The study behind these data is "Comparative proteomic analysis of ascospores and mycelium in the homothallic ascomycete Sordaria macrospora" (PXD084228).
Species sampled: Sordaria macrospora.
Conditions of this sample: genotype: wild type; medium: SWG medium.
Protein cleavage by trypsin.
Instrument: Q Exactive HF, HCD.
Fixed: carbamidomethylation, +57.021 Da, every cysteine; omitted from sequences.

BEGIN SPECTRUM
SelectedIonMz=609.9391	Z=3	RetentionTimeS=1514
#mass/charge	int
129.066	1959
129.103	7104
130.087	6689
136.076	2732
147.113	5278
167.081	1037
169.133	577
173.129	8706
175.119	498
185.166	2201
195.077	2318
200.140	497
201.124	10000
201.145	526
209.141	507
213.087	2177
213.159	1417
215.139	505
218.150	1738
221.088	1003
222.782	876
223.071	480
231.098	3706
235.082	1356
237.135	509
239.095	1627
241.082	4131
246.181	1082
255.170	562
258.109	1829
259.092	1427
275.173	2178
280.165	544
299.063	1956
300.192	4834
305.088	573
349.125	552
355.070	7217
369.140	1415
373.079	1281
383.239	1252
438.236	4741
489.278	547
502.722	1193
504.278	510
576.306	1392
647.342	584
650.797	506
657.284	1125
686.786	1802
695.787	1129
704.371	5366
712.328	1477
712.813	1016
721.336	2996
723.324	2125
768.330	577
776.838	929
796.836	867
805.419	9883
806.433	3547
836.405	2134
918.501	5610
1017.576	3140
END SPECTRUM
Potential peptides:
#1 EEQPVTQPISQDYGAK + a calcium ion in place of two protons (+37.947 Da) (site open) 40%
Measured neutral mass: 1826.795 Da
Identified fragments: 129.103: y1-H2O, 130.087: y1-NH3, 136.076: imm Y, 147.113: y1, 200.140: y2-H2O, 201.124: y2-NH3, 218.150: y2, 231.098: a2, 241.082: b2-H2O, 259.092: b2, 275.173: y3, 369.140: b3-H2O, 438.236: y4, 712.328: y13-H2O²⁺, 721.336: y13²⁺